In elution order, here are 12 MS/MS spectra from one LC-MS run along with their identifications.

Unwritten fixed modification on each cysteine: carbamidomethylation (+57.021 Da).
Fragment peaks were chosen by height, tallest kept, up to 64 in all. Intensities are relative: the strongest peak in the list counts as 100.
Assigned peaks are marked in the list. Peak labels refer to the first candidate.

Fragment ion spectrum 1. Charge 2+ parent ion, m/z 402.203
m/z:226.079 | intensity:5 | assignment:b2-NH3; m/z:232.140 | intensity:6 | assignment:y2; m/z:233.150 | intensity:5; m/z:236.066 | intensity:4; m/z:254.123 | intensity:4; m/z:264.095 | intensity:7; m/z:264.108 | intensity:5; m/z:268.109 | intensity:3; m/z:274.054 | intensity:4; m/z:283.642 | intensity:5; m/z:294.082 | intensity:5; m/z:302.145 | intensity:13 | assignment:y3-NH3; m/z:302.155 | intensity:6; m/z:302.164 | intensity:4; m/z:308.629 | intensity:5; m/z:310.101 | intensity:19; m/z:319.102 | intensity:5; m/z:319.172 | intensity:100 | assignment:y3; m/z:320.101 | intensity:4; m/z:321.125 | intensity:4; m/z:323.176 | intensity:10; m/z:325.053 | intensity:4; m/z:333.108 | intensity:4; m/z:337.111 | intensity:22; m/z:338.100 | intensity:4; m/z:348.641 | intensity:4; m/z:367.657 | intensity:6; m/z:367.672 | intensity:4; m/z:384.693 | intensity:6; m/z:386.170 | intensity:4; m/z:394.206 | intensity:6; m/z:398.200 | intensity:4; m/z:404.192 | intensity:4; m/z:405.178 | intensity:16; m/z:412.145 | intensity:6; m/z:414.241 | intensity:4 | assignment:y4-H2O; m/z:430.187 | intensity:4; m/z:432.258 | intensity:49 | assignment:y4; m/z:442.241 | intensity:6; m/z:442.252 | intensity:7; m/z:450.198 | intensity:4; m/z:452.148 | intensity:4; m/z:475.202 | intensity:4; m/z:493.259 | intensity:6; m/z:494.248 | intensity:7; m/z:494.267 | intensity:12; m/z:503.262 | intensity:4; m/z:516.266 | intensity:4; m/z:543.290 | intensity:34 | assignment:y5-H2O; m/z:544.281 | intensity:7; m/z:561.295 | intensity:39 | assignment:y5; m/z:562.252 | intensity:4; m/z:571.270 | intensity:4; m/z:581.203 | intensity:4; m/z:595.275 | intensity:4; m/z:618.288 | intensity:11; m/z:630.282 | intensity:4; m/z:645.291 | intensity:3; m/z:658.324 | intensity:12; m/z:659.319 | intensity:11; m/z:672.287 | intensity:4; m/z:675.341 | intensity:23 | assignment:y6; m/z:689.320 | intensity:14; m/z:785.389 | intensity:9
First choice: QNEISGR (99%)
Mods: none; Bonds covered: 5 of 6; Protein: Metalloprotease MmpA (mmpA, Q9A710); Protein positions: 219-225

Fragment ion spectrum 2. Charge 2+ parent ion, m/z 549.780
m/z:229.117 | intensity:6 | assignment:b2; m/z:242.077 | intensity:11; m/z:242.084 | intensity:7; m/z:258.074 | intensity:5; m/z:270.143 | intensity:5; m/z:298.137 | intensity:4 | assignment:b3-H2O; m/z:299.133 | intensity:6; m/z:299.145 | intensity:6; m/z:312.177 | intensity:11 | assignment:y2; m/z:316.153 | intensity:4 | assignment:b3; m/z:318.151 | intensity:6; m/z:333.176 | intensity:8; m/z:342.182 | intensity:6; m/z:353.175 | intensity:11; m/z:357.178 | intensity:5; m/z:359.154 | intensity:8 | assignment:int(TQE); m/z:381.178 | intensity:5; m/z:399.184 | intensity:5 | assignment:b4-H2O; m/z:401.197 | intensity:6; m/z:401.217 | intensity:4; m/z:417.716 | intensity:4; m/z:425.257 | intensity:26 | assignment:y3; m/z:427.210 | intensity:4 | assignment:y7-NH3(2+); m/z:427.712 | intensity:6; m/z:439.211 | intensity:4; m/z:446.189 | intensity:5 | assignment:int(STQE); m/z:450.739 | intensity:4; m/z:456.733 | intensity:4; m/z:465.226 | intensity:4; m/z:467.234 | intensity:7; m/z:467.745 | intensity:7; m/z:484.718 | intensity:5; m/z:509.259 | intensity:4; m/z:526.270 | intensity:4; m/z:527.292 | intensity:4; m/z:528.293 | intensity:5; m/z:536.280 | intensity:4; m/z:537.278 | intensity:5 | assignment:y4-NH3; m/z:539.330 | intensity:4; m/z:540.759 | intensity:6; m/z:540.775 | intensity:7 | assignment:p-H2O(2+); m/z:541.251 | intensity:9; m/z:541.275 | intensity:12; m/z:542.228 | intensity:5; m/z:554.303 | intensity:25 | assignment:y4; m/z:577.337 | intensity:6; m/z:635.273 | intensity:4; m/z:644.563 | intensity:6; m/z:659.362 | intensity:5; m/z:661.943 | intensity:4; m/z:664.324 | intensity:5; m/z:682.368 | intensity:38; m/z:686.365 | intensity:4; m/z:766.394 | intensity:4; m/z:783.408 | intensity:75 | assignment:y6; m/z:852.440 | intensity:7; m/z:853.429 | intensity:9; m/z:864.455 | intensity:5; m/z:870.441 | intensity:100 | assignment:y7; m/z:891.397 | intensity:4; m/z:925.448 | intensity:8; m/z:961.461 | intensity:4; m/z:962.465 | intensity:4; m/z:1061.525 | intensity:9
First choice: DLSTQELHR (99%)
Mods: none; Bonds covered: 5 of 8; Protein: Uncharacterized protein (CCNA_00318, A0A0H3C499); Protein positions: 17-25

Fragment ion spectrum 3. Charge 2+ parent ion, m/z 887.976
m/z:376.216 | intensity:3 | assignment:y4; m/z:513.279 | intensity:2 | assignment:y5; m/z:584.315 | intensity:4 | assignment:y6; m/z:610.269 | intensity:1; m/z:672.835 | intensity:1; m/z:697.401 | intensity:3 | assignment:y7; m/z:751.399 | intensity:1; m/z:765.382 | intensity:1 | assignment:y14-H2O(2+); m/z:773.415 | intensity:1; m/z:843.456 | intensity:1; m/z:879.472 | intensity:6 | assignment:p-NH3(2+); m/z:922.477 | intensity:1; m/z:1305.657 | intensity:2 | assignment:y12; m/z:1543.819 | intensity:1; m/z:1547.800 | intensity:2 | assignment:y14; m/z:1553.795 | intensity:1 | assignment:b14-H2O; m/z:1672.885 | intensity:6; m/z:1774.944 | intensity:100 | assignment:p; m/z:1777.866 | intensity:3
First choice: VKLENDHEIIAHTAGK (90%)
Mods: none; Bonds covered: 6 of 15; Protein: Translation initiation factor IF-1 (infA, Q9A5V4); Protein positions: 24-39

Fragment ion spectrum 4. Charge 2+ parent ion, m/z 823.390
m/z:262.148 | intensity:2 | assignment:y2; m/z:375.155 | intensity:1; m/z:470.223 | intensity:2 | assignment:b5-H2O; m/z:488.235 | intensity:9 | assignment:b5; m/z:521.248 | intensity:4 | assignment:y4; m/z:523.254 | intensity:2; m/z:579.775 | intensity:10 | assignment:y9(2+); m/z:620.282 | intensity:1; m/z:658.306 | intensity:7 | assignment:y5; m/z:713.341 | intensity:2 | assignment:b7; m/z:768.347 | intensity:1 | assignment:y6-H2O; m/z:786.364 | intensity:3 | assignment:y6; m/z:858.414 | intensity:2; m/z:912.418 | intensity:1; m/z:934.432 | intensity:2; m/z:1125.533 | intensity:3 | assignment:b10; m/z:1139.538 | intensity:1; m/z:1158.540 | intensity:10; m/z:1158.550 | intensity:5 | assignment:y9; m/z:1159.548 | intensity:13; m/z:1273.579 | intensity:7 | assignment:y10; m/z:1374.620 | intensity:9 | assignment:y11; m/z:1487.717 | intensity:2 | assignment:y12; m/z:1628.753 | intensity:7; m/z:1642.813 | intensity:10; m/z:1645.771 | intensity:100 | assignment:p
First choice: TGITDPQFQHQMSR (99%)
Mods: none; Bonds covered: 9 of 13; Protein: Alpha-methylacyl-CoA racemase (CCNA_01917, A0A0H3C7Q8); Protein positions: 252-265

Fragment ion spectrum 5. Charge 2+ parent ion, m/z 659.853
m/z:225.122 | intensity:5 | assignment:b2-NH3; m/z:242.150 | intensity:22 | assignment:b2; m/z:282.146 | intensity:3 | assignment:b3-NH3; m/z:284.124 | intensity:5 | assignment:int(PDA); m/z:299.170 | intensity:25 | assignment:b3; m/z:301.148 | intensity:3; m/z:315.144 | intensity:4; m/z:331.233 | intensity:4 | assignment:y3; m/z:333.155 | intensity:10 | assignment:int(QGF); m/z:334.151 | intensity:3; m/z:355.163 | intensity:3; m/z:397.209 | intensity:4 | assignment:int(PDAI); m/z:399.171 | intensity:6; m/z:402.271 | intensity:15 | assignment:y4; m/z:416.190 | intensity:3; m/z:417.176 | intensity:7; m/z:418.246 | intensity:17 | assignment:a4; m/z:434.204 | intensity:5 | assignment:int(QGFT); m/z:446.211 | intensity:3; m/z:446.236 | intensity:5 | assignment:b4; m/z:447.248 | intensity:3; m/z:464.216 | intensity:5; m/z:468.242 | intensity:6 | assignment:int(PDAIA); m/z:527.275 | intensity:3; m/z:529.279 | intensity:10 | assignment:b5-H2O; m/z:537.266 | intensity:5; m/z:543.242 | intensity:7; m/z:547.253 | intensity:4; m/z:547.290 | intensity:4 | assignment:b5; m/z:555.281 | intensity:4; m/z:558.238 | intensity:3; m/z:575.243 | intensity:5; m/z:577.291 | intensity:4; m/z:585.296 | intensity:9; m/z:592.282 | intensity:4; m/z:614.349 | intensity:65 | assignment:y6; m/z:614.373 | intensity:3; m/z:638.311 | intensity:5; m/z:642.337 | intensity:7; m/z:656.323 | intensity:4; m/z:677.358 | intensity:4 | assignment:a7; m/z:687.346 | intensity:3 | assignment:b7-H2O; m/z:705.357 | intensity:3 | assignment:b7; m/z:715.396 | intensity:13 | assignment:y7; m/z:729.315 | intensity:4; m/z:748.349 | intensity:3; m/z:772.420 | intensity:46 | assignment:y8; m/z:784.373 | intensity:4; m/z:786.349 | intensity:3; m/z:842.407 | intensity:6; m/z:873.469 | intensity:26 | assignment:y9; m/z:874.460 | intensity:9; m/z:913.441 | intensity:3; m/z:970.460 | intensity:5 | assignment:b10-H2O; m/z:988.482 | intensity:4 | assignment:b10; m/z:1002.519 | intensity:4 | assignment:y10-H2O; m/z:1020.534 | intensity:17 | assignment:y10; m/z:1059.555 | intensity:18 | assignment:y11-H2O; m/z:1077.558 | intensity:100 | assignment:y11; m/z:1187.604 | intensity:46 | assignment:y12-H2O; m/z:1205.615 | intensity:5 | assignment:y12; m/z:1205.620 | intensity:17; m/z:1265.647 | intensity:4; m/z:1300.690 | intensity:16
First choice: IQGFTGTPDAIAK (99%)
Mods: none; Bonds covered: 9 of 12; Protein: SCO1/SenC family protein (CCNA_03618, A0A0H3CC20); Protein positions: 120-132

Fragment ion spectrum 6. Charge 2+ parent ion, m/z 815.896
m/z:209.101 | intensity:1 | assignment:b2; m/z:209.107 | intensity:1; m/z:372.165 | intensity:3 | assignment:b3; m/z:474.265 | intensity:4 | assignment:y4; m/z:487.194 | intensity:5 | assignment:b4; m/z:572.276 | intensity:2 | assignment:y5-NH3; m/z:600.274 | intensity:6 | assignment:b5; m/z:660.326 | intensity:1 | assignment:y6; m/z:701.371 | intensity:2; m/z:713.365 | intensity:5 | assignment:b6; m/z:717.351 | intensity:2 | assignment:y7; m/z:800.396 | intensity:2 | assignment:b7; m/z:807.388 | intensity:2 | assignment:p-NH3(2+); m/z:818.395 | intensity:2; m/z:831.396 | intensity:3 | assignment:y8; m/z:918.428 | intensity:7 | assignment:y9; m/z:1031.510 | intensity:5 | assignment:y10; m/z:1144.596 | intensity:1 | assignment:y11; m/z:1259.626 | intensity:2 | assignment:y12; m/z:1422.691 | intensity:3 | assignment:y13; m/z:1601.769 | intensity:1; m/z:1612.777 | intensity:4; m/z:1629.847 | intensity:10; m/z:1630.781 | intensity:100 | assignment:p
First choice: HAYDLLSNGADAVER (99%)
Mods: none; Bonds covered: 9 of 14; Protein: Glutathione-regulated potassium-efflux system protein kefB (kefB, A0A0H3C409); Protein positions: 517-531

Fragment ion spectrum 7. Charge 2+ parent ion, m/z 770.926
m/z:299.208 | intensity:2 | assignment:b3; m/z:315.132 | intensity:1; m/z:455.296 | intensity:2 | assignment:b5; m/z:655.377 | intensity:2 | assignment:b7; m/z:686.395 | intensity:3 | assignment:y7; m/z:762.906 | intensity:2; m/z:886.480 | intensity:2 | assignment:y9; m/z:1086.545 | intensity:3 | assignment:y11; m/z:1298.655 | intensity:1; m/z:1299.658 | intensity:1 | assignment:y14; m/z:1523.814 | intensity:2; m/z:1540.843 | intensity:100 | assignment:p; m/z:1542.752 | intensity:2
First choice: KLGGVAEAENLVGGAR (90%)
Mods: none; Bonds covered: 5 of 15; Protein: histidine kinase (CCNA_01846, A0A0H3C988); Protein positions: 417-432

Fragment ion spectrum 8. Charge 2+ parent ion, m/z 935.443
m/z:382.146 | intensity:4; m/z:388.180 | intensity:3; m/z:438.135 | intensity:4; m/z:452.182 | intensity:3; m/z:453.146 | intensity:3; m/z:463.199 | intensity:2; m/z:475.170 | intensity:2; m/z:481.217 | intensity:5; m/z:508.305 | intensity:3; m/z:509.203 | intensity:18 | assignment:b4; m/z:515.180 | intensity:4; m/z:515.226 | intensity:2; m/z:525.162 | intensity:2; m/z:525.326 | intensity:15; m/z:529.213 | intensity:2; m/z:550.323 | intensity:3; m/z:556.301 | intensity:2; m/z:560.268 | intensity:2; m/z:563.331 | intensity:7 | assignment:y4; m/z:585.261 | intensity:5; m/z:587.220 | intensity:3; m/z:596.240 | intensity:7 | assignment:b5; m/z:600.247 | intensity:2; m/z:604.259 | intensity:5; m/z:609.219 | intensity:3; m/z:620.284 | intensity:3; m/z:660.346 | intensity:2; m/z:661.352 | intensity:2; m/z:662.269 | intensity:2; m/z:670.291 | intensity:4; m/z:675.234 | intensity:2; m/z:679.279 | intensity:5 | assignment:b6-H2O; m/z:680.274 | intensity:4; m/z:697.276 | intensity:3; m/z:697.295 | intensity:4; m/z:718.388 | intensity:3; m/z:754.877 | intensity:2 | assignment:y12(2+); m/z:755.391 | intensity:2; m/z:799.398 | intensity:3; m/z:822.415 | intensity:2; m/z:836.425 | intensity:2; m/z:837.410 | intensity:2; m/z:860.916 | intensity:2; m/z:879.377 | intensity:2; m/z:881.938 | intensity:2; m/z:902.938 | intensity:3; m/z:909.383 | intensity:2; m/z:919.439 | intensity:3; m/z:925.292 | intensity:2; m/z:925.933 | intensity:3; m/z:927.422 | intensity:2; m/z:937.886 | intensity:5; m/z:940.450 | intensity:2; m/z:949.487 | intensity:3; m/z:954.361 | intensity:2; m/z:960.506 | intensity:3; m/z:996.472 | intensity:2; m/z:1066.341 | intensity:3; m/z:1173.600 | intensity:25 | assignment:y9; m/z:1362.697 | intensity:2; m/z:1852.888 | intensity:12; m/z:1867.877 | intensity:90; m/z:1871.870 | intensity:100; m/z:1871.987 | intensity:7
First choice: VM(+15.99)DFSTPQQQEQFLR (90%)
Mods: oxidation on M2; Bonds covered: 5 of 14; Protein: ADP/GDP-polyphosphate phosphotransferase (ppk2, A0A0H3CBT8); Protein positions: 107-121

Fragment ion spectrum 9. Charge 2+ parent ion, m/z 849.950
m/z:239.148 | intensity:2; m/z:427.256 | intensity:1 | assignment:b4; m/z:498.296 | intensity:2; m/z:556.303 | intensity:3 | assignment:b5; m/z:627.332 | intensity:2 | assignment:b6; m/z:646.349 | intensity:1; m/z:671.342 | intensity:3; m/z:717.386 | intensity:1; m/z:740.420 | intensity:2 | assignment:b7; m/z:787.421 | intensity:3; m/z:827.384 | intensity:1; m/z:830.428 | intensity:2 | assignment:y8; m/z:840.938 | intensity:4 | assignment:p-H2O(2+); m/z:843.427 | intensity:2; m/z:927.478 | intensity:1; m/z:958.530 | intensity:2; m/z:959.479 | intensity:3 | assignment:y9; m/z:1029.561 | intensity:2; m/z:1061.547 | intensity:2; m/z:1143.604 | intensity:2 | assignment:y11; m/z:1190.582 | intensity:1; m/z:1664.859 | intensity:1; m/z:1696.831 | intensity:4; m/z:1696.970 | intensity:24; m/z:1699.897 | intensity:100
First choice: IAELEALEGAQINEAK (90%)
Mods: none; Bonds covered: 5 of 15; Protein: Tyrosine--tRNA ligase (tyrS, B8GWL9); Protein positions: 287-302

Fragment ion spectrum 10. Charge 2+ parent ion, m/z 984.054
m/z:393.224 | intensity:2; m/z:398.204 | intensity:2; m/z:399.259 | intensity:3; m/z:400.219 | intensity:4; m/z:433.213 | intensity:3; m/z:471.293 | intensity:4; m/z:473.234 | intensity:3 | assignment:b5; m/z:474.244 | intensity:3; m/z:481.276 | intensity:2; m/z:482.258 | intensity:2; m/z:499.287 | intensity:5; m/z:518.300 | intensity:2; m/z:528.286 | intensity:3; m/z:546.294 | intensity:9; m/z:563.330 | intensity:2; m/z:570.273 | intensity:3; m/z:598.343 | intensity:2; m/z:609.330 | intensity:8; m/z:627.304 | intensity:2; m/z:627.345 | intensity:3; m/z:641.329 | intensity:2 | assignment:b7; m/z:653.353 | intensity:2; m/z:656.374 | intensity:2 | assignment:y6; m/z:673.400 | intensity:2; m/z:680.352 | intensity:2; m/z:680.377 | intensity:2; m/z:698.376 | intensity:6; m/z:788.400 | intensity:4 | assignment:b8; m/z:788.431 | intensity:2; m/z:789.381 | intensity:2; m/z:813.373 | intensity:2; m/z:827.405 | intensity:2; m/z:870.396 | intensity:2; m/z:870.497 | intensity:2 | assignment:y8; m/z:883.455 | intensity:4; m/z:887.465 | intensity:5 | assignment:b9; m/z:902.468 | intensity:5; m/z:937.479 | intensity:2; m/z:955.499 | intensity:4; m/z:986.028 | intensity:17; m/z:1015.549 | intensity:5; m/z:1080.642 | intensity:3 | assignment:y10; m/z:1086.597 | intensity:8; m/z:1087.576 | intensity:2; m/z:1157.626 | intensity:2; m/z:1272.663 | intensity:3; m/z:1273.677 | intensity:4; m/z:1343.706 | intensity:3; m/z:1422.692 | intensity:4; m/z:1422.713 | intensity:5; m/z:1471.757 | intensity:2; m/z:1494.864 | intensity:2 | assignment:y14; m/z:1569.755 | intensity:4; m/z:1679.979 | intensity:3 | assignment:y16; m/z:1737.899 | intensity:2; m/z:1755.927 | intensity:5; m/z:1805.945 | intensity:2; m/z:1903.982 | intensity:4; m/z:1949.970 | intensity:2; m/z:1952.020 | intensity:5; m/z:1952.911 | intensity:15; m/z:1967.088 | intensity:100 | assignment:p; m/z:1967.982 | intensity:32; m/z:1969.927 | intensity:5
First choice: TADGKPAFVPLTLPGEVVR (90%)
Mods: none; Bonds covered: 7 of 18; Protein: Uncharacterized RNA methyltransferase CC_1326 (CC_1326, Q9A8M7); Protein positions: 19-37

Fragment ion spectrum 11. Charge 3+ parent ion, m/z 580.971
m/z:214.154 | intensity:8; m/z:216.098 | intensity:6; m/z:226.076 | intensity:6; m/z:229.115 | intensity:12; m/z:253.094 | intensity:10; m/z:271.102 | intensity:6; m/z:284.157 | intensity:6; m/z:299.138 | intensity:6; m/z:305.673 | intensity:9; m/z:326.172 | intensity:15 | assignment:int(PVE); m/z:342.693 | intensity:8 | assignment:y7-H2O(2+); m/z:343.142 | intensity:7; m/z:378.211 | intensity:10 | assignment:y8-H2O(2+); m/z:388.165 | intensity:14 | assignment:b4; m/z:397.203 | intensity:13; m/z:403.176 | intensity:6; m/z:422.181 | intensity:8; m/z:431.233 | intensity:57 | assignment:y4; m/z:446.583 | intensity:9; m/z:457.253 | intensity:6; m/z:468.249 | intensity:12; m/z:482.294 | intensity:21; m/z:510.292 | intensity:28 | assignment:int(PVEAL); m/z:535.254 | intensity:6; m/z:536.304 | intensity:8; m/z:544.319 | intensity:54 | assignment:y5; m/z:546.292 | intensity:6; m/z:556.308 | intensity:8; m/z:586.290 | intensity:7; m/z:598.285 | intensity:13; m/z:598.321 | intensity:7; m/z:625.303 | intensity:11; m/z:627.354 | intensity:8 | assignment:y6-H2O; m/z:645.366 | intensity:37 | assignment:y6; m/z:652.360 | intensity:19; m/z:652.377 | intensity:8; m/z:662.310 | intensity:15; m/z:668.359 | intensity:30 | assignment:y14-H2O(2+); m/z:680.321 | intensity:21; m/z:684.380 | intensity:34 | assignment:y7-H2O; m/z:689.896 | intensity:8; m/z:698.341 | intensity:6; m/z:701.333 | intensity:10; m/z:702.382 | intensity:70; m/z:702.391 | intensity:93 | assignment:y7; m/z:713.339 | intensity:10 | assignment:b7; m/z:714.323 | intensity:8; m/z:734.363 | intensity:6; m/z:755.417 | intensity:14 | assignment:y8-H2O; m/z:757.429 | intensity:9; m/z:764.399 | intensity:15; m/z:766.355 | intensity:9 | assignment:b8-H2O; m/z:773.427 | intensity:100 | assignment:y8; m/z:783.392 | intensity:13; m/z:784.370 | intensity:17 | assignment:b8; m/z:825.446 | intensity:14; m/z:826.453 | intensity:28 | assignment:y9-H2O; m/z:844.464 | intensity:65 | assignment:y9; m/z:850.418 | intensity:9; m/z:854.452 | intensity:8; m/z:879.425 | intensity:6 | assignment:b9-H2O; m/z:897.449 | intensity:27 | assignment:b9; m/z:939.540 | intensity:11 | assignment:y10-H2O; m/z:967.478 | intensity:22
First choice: GGWSPVEALAAGTINAAR (99%)
Mods: none; Bonds covered: 9 of 17; Protein: TolB protein (CCNA_00115, A0A0H3C2S9); Protein positions: 1005-1022

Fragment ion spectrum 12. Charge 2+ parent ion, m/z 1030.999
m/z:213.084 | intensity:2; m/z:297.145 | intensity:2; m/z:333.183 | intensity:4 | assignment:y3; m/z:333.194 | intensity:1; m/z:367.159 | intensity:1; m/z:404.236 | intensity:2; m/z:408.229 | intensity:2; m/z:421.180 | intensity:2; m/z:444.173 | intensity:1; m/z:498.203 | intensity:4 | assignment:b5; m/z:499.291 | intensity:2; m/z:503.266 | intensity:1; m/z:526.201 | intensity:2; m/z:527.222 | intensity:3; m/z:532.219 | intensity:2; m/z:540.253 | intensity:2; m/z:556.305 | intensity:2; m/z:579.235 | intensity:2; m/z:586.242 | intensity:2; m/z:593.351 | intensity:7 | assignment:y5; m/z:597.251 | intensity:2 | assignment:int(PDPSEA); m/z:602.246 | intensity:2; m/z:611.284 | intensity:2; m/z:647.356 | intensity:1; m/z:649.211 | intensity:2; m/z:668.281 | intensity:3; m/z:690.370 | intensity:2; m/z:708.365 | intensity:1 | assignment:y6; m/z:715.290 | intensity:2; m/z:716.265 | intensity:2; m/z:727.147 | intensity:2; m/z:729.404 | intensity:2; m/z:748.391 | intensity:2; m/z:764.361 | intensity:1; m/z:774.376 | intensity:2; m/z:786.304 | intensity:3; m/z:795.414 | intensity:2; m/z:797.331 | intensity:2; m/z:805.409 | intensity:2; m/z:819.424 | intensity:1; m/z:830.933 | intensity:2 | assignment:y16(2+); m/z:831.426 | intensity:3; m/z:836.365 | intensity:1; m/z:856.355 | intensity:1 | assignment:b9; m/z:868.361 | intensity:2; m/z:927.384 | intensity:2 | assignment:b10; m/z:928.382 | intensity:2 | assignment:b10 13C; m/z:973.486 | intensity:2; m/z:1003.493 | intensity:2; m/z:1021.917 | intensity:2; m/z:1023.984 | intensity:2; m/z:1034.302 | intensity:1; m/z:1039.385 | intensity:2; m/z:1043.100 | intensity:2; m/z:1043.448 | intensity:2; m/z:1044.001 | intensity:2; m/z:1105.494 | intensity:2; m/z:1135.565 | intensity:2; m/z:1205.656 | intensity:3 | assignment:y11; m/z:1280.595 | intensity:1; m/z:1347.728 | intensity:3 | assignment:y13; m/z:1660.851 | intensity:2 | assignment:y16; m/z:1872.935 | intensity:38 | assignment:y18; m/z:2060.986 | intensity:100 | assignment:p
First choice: GMPDPSEAAAEALLDFLSAR (90%)
Mods: none; Bonds covered: 9 of 19; Protein: Lipid-A-disaccharide synthase (lpxB, A0A0H3C7X4); Protein positions: 372-391

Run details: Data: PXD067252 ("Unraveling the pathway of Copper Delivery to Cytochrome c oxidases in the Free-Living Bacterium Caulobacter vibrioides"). The biological source of the sample is Caulobacter vibrioides NA1000. Recorded for this sample: strain: NA1000; material: whole cells. Proteins were subjected to digestion with trypsin. Instrument: timsTOF Pro.